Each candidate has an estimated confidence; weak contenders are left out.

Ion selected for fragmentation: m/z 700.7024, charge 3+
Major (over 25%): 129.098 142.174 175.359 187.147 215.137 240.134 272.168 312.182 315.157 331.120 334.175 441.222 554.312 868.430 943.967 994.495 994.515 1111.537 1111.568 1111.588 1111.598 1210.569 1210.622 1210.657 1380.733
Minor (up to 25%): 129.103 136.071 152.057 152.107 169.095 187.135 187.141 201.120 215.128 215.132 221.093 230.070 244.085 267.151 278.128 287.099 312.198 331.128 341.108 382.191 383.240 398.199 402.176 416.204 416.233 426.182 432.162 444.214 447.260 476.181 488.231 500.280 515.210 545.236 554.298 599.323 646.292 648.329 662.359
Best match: ITGGDIYGIVNENSLIEHR 99%
Elemental formula: C91H146N26O31 | Precursor error: +9.8 ppm | Backbone bonds with an ion: 9 of 18 | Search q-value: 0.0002 | Source protein: H(+)-transporting two-sector ATPase (CHLRE_10g461050v5, A8I164) | Organism: Chlamydomonas reinhardtii | Precursor neutral mass: 2099.085 Da
Assignments:
187.147 a2
441.222 y3
312.182 y2
215.137 b2
334.175 int(IYG)
1111.537 y9
1210.622 y10
1380.733 y12
331.128 int(ENS)
444.214 b5
447.260 int(IYGI)
554.298 y4
662.359 y11++

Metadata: This one is from Chlamydomonas reinhardtii. Cleavage enzyme: trypsin. Which instrument? TripleTOF 5600.